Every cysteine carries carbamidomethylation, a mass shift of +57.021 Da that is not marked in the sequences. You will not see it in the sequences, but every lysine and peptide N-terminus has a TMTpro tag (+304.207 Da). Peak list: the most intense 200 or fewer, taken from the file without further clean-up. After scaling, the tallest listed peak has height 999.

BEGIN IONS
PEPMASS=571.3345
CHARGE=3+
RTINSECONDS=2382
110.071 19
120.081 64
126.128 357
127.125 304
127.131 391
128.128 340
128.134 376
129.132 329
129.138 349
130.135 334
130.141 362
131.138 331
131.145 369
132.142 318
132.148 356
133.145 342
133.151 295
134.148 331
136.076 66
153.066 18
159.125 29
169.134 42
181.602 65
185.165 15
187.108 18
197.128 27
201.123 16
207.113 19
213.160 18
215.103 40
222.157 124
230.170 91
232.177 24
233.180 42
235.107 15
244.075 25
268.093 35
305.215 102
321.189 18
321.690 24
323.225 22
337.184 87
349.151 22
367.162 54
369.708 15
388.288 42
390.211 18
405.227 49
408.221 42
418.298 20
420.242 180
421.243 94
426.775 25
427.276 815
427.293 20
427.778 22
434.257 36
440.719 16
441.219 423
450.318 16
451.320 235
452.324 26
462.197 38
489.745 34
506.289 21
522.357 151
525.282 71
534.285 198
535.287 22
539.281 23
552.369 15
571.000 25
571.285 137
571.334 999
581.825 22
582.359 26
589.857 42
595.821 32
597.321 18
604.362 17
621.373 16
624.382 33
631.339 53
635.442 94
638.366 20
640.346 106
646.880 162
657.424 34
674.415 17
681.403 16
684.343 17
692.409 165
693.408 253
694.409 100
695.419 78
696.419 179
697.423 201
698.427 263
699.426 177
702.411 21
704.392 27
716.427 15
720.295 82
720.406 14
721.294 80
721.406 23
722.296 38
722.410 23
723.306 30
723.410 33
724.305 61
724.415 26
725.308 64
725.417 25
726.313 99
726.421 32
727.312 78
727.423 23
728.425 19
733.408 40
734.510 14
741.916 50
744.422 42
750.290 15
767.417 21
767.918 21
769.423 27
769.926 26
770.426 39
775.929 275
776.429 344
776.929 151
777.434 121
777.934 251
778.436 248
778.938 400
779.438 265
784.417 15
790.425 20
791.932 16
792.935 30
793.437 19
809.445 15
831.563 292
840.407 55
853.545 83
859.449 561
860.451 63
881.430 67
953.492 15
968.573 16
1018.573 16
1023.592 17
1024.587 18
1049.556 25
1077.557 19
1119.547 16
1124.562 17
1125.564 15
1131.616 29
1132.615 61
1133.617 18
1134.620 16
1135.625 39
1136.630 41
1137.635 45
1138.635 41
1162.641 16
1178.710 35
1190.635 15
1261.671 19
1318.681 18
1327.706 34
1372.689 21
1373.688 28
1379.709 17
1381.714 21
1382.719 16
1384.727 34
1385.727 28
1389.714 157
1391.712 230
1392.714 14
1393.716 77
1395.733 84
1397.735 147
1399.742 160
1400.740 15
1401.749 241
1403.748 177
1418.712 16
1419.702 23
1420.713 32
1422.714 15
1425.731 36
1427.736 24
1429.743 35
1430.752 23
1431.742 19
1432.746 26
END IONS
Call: DNPLDPVLAK + a sodium ion in place of a proton (+21.982 Da) (site open) (prob. 90%)
Species: Mus musculus
Peaks accounted for: 126.128 reporter, 127.125 reporter, 127.131 reporter, 128.128 reporter, 128.134 reporter, 129.132 reporter, 129.138 reporter, 130.135 reporter, 130.141 reporter, 131.138 reporter, 131.145 reporter, 132.142 reporter, 132.148 reporter, 133.145 reporter, 133.151 reporter, 134.148 reporter, 305.215 cleaved tag, 420.242 b1, 421.243 b1 isotope, 451.320 y1, 452.324 y1 isotope, 506.289 a2, 522.357 y2, 534.285 b2, 535.287 b2 isotope, 571.334 parent+++, 589.857 y8++, 631.339 b3, 635.442 y3, 638.366 y9-NH3++, 646.880 y9++, 716.427 a4, 734.510 y4, 744.422 b4, 831.563 y5, 881.430 b5, 968.573 y6, 1049.556 a7, 1077.557 b7, 1162.641 a8, 1178.710 y8, 1190.635 b8, 1261.671 b9

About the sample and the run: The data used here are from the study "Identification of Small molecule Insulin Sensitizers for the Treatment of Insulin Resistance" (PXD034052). The sample analysed here came from Mus musculus. Experimental condition: multiplex: pooled TMTpro-16plex channels of mixed experimental conditions. Proteins were subjected to digestion with trypsin. The fragmentation method was HCD, and the measurements were made on Orbitrap Eclipse.